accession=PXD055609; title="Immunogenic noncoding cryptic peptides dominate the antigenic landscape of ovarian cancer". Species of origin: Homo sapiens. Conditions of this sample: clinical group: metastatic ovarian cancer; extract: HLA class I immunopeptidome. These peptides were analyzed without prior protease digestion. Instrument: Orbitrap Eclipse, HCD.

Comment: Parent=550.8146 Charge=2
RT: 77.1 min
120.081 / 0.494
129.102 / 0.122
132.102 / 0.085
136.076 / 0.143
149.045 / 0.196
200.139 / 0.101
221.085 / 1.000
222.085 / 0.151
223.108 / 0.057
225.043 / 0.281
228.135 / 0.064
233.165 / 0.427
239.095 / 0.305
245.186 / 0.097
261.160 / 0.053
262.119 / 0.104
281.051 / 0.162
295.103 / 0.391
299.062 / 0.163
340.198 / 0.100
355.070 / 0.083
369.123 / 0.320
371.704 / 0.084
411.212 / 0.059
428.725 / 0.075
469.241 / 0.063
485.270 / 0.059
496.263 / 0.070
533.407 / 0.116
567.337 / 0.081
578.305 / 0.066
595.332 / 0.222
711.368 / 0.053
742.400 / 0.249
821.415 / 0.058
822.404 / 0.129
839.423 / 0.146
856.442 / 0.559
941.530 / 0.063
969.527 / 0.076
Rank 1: NPRQVFNLL (near certain, 99%)
Modified residues: none
Formula: C50H81N15O13
Precursor error: +0.7 ppm
Bonds covered: 5 of 8
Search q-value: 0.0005
Species: Homo sapiens
Precursor neutral mass: 1099.615 Da
Order not shown by the fragments: N1-Q4
Peak identities: 120.081 -> imm(F), 132.102 -> y1, 245.186 -> y2, 371.704 -> b6++, 428.725 -> b7++, 485.270 -> b8++, 496.263 -> b4, 567.337 -> a5, 578.305 -> b5-NH3, 595.332 -> b5, 742.400 -> b6, 839.423 -> b7-NH3, 856.442 -> b7, 941.530 -> a8, 969.527 -> b8